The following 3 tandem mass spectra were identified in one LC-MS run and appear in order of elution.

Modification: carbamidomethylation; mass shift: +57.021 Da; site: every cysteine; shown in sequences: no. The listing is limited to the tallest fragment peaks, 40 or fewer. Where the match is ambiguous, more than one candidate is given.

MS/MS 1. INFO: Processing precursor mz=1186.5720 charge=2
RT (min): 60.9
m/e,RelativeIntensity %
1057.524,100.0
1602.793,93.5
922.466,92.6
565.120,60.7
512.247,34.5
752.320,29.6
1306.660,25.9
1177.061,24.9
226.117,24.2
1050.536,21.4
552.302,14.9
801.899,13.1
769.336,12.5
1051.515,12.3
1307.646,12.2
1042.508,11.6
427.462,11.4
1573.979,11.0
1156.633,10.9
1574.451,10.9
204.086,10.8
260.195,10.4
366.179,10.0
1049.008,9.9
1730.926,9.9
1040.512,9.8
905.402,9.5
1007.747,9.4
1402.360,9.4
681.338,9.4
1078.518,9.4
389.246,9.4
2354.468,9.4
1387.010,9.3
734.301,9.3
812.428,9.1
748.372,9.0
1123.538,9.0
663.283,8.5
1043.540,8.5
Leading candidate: QEPQGTQPAQQQQPCLYEIK as its M+1 isotope (confidence 90%)
Modified residues: only the fixed ones; Bond coverage: 8 of 19; Protein: Coiled-coil-helix-coiled-coil-helix domain-containing protein 2 (CHCHD2, Q9Y6H1); Protein positions: 100-119; Organism: Homo sapiens
Ions assigned:
- 226.117: int PQ
- 260.195: y2
- 389.246: y3
- 512.247: int PQGTQ
- 552.302: y4
- 663.283: int PCLYE
- 752.320: b7-NH3
- 769.336: b7
- 801.899: y13^2
- 922.466: y7
- 1049.008: y18-NH3^2
- 1050.536: y8
- 1057.524: y18^2
- 1177.061: parent-H2O^2
- 1306.660: y10
- 1602.793: y13

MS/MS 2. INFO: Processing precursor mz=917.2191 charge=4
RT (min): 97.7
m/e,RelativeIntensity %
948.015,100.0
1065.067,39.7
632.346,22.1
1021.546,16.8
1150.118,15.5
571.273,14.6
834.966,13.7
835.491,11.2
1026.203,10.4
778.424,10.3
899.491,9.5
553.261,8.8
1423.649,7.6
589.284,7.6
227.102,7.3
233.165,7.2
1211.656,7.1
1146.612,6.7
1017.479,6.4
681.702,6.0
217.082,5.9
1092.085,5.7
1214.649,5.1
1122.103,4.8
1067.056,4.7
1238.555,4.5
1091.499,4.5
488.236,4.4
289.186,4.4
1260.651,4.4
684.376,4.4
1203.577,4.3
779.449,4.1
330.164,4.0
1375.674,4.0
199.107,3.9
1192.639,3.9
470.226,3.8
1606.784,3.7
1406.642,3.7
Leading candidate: SELGTTPSGGGFFQGISFPEISTRPPLGSTELQAAK as its M+1 isotope (confidence 90%)
Modified residues: none; Bond coverage: 17 of 35; Protein: Lamina-associated polypeptide 2, isoform alpha (TMPO, P42166); Protein positions: 207-242; Organism: Homo sapiens
Ions assigned:
- 199.107: int TP
- 217.082: b2
- 227.102: int PE
- 289.186: y3
- 330.164: b3
- 470.226: b5-H2O
- 488.236: b5
- 571.273: b6-H2O
- 589.284: b6
- 632.346: y18^3
- 684.376: y13^2
- 778.424: y15^2
- 834.966: y16^2
- 899.491: y17^2
- 948.015: y18^2
- 1021.546: y19^2
- 1026.203: y30^3
- 1065.067: y20^2
- 1091.499: b12
- 1150.118: y22^2
- 1211.656: y12
- 1238.555: b13
- 1406.642: b15-NH3
- 1423.649: b15

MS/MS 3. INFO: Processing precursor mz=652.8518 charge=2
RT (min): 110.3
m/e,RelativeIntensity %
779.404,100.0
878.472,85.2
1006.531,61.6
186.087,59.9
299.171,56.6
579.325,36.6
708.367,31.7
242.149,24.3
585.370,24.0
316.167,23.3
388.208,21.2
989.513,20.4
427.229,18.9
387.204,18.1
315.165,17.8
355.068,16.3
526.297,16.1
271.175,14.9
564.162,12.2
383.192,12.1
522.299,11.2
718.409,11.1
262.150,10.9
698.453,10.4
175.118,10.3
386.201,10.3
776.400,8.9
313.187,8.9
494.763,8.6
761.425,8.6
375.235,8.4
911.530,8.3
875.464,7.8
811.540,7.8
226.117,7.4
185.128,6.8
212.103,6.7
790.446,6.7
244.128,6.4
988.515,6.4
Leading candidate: [+43.0058]-AALQVAEGFISR (confidence 99%)
Modified residues: carbamylation on the N-terminus; Error: +0.5 ppm; Bond coverage: 10 of 11; Protein: Macrophage-capping protein (CAPG, P40121); Protein positions: 308-319; Organism: Homo sapiens
Ions assigned:
- 175.118: y1
- 185.128: int AL
- 186.087: b2
- 242.149: int LQ
- 262.150: y2
- 271.175: a3
- 299.171: b3
- 313.187: int ALQ
- 375.235: y3
- 427.229: b4
- 494.763: y9-H2O^2
- 522.299: y4
- 526.297: b5
- 579.325: y5
- 708.367: y6
- 779.404: y7
- 878.472: y8
- 988.515: y9-H2O
- 989.513: y9-NH3
- 1006.531: y9

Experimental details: Source species: Homo sapiens. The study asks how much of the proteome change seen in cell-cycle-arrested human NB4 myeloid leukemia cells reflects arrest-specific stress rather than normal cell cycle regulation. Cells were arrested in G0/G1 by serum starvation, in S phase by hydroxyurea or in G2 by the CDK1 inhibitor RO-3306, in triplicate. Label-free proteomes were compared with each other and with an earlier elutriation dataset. Sample conditions: strain: NB4; material: cells; medium: RPMI-1640; method: label-free nanoLC-MS/MS, Q Exactive, Top10 HCD. The method of fragmentation was HCD.